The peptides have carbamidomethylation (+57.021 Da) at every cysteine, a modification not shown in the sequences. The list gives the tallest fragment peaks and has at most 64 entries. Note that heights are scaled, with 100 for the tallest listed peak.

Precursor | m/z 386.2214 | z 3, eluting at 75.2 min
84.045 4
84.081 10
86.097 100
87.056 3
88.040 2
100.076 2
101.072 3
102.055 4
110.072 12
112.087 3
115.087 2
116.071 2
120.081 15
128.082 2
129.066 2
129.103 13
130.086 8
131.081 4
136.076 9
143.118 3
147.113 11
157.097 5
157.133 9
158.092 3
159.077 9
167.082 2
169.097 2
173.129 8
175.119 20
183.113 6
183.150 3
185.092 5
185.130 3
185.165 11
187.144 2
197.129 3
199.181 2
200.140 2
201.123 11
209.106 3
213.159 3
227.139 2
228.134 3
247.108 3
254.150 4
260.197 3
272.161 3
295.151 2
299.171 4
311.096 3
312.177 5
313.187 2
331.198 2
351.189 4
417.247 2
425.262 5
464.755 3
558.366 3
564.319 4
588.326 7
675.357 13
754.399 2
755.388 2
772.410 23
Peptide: ISALPSYIHR [99%]
Chemical formula: C53H85N15O14 | Calculated monoisotopic mass: 1155.6400 Da | Mass error: +2.0 ppm | Backbone bonds with an ion: 8 of 9 | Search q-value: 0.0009 | From protein: Uncharacterized protein F52C9.3 (F52C9.3, Q10123) | Protein's organism: Caenorhabditis elegans | Measured neutral mass: 1155.642 Da | Residues whose order the peaks leave open: I1-S2
Fragment assignments: 86.097: L/I immonium; 772.410: y6; 175.119: y1; 675.357: y5; 110.072: H immonium; 201.123: b2; 136.076: Y immonium; 157.133: int(AL-CO); 159.077: int(SA); 173.129: a2; 588.326: y4; 183.113: b2-H2O; 185.092: int(PS); 157.097: int(PS-CO); 425.262: y3; 312.177: y2; 131.081: int(SA-CO); 254.150: b3-H2O; 272.161: b3; 158.092: y1-NH3; 185.130: int(AL); 112.087: R-NH3 immonium; 295.151: y2-NH3; 755.388: y6-NH3; 167.082: int(PS-H2O); 754.399: y6-H2O

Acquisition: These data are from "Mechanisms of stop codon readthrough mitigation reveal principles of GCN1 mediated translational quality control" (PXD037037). Organisms in this study: Caenorhabditis elegans and Homo sapiens. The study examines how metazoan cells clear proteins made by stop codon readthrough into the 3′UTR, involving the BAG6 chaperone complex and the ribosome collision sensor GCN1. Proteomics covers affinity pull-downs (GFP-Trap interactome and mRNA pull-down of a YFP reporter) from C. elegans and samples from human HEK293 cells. Proteins were digested with trypsin. Data were collected with HCD fragmentation on Q Exactive HF.